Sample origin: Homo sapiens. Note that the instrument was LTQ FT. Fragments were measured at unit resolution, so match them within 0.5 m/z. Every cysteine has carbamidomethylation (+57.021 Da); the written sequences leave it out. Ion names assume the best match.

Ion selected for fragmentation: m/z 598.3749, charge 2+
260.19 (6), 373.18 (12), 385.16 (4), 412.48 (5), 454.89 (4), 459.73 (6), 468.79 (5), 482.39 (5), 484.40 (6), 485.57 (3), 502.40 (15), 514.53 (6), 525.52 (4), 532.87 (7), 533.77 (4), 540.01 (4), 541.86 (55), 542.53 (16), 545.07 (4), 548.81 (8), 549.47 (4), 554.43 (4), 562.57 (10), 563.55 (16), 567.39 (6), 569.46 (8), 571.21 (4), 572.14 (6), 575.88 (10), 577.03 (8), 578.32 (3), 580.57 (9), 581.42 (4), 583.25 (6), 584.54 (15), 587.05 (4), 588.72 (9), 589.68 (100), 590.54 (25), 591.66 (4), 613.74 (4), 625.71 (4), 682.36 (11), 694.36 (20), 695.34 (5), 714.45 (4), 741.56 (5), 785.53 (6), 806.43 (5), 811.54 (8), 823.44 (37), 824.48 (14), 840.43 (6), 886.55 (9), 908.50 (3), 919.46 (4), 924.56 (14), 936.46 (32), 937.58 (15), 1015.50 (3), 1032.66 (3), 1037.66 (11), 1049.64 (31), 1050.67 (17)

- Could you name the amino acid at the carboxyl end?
  K, lysine.

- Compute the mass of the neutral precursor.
  Evaluating 2 × (m/z − 1.00728) gives 1194.735 Da.

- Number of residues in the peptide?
  10 residues long.

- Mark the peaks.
  * 260.19 = y2
* 373.18 = y3
* 583.25 = y5
* 541.86 = y9(2+)
* 484.40 = b4
* 823.44 = b7
* 936.46 = b8
* 1049.64 = b9
* 694.36 = y6-18
* 806.43 = b7-17
* 919.46 = b8-17
* 1032.66 = b9-17
* 682.36 = a6
* 589.68 = prec-18(2+)
* 824.48 = b7 13C
* 937.58 = b8 13C
* 1050.67 = b9 13C

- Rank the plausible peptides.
  LRTLEPIP[+15.9949]LK [secure]

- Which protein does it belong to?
  UBX domain-containing protein 11 (UBXN11, Q5T124), residues 227 to 236.

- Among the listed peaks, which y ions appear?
  y2, y3, y5 and y9.